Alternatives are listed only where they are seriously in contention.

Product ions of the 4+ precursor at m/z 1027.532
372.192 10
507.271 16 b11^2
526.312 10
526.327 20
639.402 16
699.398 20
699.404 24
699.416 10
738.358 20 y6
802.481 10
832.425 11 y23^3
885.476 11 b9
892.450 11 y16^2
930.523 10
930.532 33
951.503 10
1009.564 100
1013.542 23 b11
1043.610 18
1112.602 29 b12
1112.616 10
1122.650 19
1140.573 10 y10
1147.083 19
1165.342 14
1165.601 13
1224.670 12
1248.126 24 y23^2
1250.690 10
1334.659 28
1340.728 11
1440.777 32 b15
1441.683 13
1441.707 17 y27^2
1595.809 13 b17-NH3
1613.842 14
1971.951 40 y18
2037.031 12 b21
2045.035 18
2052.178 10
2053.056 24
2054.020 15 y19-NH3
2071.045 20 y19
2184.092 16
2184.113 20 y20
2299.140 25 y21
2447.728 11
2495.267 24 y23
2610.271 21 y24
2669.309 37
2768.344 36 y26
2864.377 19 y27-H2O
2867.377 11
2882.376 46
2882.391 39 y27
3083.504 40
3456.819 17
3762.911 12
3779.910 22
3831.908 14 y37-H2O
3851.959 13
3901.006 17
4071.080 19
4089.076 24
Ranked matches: {"GTVATGRIEAGVINTGDPVDIVGMGDEKLTSTITGVEMFR": "90%"}
Modified residues: none
Chemical formula: C175H292N48O61S2
Intensity explained: 39%
Observed mass: 4106.099 Da
Probable co-eluting peptide: ALLDILYQIPNVPNELVK (2+, m/z 1026.59): b5 526.327, y6 699.404, b8 930.532, y9 1009.564, b9 1043.610, y10 1122.650

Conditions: Material from Chryseobacterium nematophagum was analysed. Experimental condition: material: culture supernatant (secreted proteins); time: overnight culture; extract: TCA precipitation. The digesting enzyme was trypsin. The measurements were made on timsTOF HT.